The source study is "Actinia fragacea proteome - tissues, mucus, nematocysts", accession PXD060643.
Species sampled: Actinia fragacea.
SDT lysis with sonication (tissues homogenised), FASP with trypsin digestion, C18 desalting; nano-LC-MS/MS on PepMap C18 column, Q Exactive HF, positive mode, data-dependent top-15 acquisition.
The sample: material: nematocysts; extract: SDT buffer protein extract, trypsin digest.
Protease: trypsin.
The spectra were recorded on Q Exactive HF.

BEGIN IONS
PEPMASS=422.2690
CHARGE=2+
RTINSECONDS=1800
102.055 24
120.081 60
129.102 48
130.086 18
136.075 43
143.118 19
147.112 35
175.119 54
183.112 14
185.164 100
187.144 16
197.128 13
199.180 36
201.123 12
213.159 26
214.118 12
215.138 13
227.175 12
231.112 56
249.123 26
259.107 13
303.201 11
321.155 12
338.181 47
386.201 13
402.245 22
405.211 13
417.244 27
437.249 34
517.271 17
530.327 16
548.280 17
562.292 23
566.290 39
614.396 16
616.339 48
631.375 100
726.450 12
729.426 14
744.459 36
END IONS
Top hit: VNVAVTIK (confidence 90%)
Modified residues: none | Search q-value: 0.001 | Residues whose order the peaks leave open: V3-I7
Fragment assignments: 129.102: y1-18; 130.086: y1-17; 147.112: y1; 214.118: b2; 726.450: y7-18; 744.459: y7